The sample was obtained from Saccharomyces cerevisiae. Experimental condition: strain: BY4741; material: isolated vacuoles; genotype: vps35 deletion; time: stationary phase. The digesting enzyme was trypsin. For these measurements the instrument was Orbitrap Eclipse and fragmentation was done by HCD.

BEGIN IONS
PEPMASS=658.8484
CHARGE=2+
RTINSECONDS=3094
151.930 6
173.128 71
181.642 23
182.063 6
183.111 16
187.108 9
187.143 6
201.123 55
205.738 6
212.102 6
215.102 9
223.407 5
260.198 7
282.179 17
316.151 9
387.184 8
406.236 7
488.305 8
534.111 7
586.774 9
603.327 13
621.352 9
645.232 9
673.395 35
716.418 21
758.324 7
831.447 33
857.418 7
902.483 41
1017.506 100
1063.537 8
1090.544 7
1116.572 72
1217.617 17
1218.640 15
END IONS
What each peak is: {"a_2": 173.128, "b_2-H2O": 183.111, "int. VD-CO": 187.108, "b_2": 201.123, "int. VD": 215.102, "y_2": 260.198, "b_3-H2O": 282.179, "int. TVD": 316.151, "int. TVDA": 387.184, "y_4": 488.305, "y_5": 603.327, "y_6": 716.418, "y_7": 831.447, "y_8": 902.483, "y_9": 1017.506, "y_10": 1116.572, "y_11": 1217.617}
Suggested sequence: VTVDADIDDILK
Probability: 99%
Other contenders: none found
Error: -3.7 ppm
Intensity explained: 74%
Source protein: ISWI chromatin-remodeling complex ATPase ISW2 (ISW2, Q08773)
Location: 676-687
Taxon: Saccharomyces cerevisiae
Neutral mass: 1315.682 Da